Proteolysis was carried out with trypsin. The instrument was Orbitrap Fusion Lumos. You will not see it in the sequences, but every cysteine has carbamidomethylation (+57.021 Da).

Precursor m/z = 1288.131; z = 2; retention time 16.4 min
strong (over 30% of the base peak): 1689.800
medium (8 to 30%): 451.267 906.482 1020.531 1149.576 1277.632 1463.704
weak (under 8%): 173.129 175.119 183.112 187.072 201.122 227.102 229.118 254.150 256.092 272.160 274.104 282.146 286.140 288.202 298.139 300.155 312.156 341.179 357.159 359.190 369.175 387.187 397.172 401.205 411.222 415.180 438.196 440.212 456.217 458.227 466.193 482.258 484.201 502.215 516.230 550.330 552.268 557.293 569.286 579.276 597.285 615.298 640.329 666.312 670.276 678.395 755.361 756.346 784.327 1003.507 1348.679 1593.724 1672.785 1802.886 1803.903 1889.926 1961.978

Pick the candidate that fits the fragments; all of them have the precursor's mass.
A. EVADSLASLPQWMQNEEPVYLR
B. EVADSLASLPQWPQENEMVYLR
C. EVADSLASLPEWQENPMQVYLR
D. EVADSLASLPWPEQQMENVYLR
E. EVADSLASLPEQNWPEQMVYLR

The answer is C, EVADSLASLPEWQENPMQVYLR. Matched b and y fragment ions: 12 for A, 12 for B, 18 for C, 12 for D and 13 for E.

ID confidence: high
Assigned peaks: {"1689.800": "y13", "906.482": "y7", "1020.531": "y8", "1463.704": "y11", "1277.632": "y10", "451.267": "y3", "1149.576": "y9", "484.201": "b5-H2O", "175.119": "y1", "201.122": "a2", "387.187": "a4", "550.330": "y4", "784.327": "internal-PEWQEN", "274.104": "internal-ADS", "615.298": "b6", "397.172": "b4-H2O", "597.285": "b6-H2O", "755.361": "b8-H2O", "1889.926": "y15", "1672.785": "y13-NH3", "1803.903": "y14 isotope", "357.159": "internal-PMQ", "502.215": "b5", "256.092": "internal-ADS-H2O", "229.118": "b2", "227.102": "internal-PE", "272.160": "a3", "286.140": "internal-VAD", "282.146": "b3-H2O", "288.202": "y2", "1003.507": "y8-NH3", "300.155": "b3", "678.395": "y5", "187.072": "internal-AD", "415.180": "b4", "359.190": "internal-SLAS", "1802.886": "y14"}